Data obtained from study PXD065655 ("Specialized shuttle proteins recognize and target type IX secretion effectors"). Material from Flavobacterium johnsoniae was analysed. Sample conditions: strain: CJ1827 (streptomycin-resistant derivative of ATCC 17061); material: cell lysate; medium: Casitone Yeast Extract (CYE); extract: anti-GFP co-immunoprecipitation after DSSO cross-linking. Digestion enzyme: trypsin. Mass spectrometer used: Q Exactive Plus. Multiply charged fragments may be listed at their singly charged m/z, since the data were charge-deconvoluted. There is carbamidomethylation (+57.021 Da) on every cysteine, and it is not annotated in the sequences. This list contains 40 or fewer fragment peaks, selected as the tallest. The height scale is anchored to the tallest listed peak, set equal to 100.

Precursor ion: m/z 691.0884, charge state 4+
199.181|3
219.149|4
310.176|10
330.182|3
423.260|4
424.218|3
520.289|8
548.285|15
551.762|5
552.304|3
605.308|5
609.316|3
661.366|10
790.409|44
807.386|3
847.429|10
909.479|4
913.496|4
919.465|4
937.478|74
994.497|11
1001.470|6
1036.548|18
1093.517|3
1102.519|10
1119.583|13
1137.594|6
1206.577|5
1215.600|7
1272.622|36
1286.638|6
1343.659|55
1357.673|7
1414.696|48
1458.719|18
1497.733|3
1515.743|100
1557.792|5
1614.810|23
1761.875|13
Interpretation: QSTKIKTTCSYCGVGCGIIVTNDAK
Reliability: 75%
Could also be: something unlisted, probability 25%
Observed mass: 2760.324 Da
Identified fragments: 1515.74 -> b13 | 1272.62 -> b23(2+) | 1614.81 -> b14 | 1458.72 -> b12 | 548.29 -> y5 | 1497.73 -> b13-18